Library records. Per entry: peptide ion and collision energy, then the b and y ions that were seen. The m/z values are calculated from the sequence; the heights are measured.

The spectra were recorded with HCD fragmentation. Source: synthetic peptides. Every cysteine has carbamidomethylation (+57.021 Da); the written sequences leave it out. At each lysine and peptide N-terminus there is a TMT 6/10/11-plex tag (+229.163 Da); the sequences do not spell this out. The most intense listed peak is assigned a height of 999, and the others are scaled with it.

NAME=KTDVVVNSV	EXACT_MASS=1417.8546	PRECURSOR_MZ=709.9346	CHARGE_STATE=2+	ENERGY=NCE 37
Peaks
	118.0863=14 "y1"
	205.1183=123 "y2"
	319.1612=41 "y3"
	451.7892=725 "b4^2+"
	501.3234=999 "b5^2+"
	550.8576=383 "b6^2+"
	587.4281=27 "b1"
	607.8791=260 "b7^2+"
	651.3951=55 "b8^2+"
	803.5027=96 "b3"
	902.5712=82 "b4"
	1001.6395=110 "b5"
	1100.7080=41 "b6"

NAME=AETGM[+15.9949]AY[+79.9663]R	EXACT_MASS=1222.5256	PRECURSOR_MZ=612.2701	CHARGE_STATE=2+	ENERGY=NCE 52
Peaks
	175.1190=999 "y1"
	301.2073=719 "b1"
	418.1486=170 "y2"
	430.2499=470 "b2"
	489.1857=300 "y3"
	531.2976=190 "b3"
	588.3190=609 "b4"

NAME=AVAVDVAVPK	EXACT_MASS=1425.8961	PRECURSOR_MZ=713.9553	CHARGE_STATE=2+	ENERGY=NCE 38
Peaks
	301.2073=220 "b1"
	376.2757=80 "y1"
	400.2757=220 "b2"
	471.3128=240 "b3"
	473.3285=999 "y2"
	570.3813=120 "b4"
	572.3969=100 "y3"
	643.4340=70 "y4"
	685.4082=360 "b5"
	742.5024=80 "y5"
	784.4766=170 "b6"
	855.5137=340 "b7"
	857.5294=70 "y6"
	954.5822=190 "b8"
	956.5978=40 "y7"
	1027.6349=30 "y8"
	1126.7034=20 "y9"

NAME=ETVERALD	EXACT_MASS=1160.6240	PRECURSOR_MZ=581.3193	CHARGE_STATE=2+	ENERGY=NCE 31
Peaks
	247.1288=90 "y2"
	359.2128=190 "b1"
	422.7399=460 "b5^2+"
	458.2585=350 "b6^2+"
	460.2605=190 "b2"
	474.2671=190 "y4"
	514.8005=999 "b7^2+"
	559.3289=509 "b3"
	688.3715=280 "b4"
	702.3781=50 "y6"
	803.4258=320 "y7"

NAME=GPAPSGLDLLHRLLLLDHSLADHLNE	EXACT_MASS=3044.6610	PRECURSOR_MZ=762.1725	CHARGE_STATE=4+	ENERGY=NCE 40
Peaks
	148.0604=50 "y1"
	262.1034=90 "y2"
	287.1917=160 "b1"
	455.2816=569 "b3"
	481.9472=50 "b12^3+"
	512.2463=50 "y4"
	519.6418=80 "b13^3+"
	557.3365=30 "b14^3+"
	595.0312=50 "b15^3+"
	639.3663=100 "b5"
	644.3666=40 "b11^2+"
	671.0682=120 "b17^3+"
	696.3878=290 "b6"
	716.7545=90 "b18^3+"
	722.4171=130 "b12^2+"
	745.7652=180 "b19^3+"
	746.4061=50 "y19^3+"
	778.9592=160 "b13^2+"
	783.4599=30 "b20^3+"
	807.1389=70 "b21^3+"
	809.4719=70 "b7"
	835.5012=250 "b14^2+"
	845.4813=390 "b22^3+"
	892.0432=290 "b15^2+"
	898.4265=70 "y8"
	924.4988=470 "b8"
	948.5853=180 "b16^2+"
	1006.0987=999 "b17^2+"
	1037.5829=110 "b9"
	1074.6282=60 "b18^2+"
	1150.6670=70 "b10"
	1267.7183=80 "b22^2+"

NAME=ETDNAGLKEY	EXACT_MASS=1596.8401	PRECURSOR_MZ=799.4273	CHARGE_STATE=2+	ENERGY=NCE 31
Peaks
	359.2128=430 "b1"
	460.2605=150 "b2"
	575.2874=999 "b3"
	644.3691=589 "b8^2+"
	668.3817=420 "y3"
	689.3303=350 "b4"
	708.8904=759 "b9^2+"
	760.3675=300 "b5"
	781.4657=150 "y4"
	817.3889=370 "b6"
	838.4872=470 "y5"
	909.5243=290 "y6"
	930.4730=370 "b7"
	1023.5672=919 "y7"
	1138.5941=200 "y8"
	1239.6418=430 "y9"